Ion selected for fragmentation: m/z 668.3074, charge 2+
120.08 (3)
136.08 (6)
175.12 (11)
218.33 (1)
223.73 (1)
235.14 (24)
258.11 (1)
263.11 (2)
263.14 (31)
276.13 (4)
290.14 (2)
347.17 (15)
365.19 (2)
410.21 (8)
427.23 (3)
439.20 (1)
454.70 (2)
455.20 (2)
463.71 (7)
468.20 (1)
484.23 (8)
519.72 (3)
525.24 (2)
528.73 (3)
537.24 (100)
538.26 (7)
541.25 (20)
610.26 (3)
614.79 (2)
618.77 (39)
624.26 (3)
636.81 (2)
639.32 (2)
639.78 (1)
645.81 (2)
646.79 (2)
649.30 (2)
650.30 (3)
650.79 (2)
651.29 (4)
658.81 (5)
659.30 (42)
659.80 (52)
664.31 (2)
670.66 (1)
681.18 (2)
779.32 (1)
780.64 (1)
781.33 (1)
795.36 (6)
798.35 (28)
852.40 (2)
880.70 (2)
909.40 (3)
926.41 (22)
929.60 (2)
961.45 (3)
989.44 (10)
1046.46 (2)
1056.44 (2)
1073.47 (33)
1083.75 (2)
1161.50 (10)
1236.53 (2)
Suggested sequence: VYFQEQGHGDR
Match confidence: 99%
Mods: none | Chemical formula: C58H82N18O19 | Calculated monoisotopic mass: 1334.6004 Da | Mass error: -0.1 ppm | Explained intensity: 90% | Backbone bonds with an ion: 9 of 10 | Observed mass: 1334.600 Da
Peak labels: 175.12 y1, 290.14 y2, 347.17 y3, 484.23 y4, 541.25 y5, 798.35 y7, 926.41 y8, 463.71 y8^2, 1073.47 y9, 537.24 y9^2, 1236.53 y10, 618.77 y10^2, 263.14 b2, 410.21 b3, 538.26 b4, 795.36 b6, 852.40 b7, 989.44 b8, 1046.46 b9, 1161.50 b10, 651.29 y6-18, 781.33 y7-17, 454.70 y8-18^2, 455.20 y8-17^2, 1056.44 y9-17, 528.73 y9-17^2, 610.26 y10-17^2, 649.30 b5-18, 235.14 a2, 659.30 prec-18^2, 659.80 prec-17^2, 258.11 internal QE, 276.13 internal FQ, 120.08 F immonium, 136.08 Y immonium

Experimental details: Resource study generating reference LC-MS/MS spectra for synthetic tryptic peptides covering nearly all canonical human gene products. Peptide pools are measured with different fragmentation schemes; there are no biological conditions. Recorded for this sample: run type: standard. Tandem mass spectra were obtained by HCD. Source: synthetic peptides.